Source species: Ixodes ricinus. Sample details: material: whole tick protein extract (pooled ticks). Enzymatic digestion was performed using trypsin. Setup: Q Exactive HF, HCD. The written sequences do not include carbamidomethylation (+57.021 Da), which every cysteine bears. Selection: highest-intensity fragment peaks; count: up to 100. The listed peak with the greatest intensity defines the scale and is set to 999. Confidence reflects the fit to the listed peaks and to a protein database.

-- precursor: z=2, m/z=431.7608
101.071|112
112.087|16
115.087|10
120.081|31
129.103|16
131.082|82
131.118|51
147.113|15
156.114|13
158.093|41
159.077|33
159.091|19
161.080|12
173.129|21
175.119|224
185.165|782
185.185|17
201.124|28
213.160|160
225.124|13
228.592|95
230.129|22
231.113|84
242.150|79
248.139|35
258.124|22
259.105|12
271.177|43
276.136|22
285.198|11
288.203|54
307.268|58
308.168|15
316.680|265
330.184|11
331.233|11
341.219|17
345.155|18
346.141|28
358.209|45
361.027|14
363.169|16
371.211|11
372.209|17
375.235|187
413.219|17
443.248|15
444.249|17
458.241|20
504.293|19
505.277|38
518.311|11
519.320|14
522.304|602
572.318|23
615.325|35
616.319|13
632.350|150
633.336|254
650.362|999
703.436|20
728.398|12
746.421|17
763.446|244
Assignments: [(101.071, "Imm-Q"), (112.087, "Imm-R-NH3"), (120.081, "Imm-F"), (158.093, "y1-NH3+"), (173.129, "SL-CO internal"), (175.119, "y1+"), (185.165, "a2+"), (201.124, "SL internal"), (213.160, "b2+"), (242.150, "LQ internal"), (248.139, "QF-CO internal"), (271.177, "y2-NH3+"), (276.136, "QF internal"), (288.203, "y2+"), (316.680, "y5-H2O++"), (341.219, "b3+"), (345.155, "QFS-H2O internal"), (358.209, "y3-NH3+"), (363.169, "QFS internal"), (375.235, "y3+"), (504.293, "y4-H2O+"), (505.277, "y4-NH3+"), (522.304, "y4+"), (632.350, "y5-H2O+"), (633.336, "y5-NH3+"), (650.362, "y5+"), (746.421, "y6-NH3+"), (763.446, "y6+")]
Best hit: VLQFSLR - secure
PTMs: none
Chemical formula: C40H67N11O10
Monoisotopic mass: 861.5072 Da
Precursor mass error: -0.2 ppm
Matched intensity: 84%
Backbone bonds with an ion: 6 of 6
Precursor neutral mass: 861.507 Da